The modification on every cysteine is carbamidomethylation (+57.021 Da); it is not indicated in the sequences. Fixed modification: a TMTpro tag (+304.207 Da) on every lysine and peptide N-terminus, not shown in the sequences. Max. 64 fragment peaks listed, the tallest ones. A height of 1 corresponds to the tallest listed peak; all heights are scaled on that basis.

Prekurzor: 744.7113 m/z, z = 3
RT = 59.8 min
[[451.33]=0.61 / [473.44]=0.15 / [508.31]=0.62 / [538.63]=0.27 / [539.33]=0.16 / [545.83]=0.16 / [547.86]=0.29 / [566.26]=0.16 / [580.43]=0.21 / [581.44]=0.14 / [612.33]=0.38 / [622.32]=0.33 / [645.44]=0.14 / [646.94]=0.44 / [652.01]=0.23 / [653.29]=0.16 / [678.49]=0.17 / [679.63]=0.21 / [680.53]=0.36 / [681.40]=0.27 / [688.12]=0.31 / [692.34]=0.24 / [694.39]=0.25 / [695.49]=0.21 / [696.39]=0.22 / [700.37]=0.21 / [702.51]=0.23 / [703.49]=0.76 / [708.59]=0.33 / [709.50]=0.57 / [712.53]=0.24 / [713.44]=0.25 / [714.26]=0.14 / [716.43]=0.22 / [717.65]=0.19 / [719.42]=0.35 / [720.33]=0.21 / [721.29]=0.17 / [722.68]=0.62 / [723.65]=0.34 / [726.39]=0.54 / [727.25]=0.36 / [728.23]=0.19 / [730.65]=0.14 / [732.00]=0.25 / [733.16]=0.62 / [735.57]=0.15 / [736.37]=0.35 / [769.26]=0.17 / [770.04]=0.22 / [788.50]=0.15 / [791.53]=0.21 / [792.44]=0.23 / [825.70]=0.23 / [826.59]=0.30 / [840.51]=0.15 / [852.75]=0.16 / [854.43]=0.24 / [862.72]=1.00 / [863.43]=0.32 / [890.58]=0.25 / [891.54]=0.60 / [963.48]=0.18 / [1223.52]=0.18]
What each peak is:
451.33  y_1
508.31  y_2
622.32  y_3
736.37  y_4
791.53  b_4
963.48  b_6
547.86  b_7²⁺
1223.52  b_8
612.33  b_8²⁺
692.34  b_9²⁺
862.72  b_12²⁺
891.54  b_13²⁺
Interpretation: EDEIATMECINNGK
Estimated probability: 99%
Chemical formula: C80[13C]14H156N20[15N]4O33S2
Intensity explained: 27%
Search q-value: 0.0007

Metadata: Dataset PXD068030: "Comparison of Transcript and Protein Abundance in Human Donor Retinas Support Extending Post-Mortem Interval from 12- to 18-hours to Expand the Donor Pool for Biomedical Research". Taxon: Homo sapiens. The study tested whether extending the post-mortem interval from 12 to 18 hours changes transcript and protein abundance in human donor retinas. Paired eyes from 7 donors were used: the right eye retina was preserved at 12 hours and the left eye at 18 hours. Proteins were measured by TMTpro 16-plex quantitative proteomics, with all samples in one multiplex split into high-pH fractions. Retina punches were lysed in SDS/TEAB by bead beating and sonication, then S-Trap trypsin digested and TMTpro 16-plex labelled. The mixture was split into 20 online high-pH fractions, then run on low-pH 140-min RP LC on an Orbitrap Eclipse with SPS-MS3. Sample details: material: retina (macular punch inferior to fovea); mixed in multiplex: post-mortem interval 12 h and 18 h, 7 donors; fraction: high pH fraction 20% acetonitrile. Protease for the digest: trypsin. For these measurements the instrument was Orbitrap Eclipse and fragmentation was done by CID. Low-resolution MS/MS; allow 0.5 m/z on fragment masses.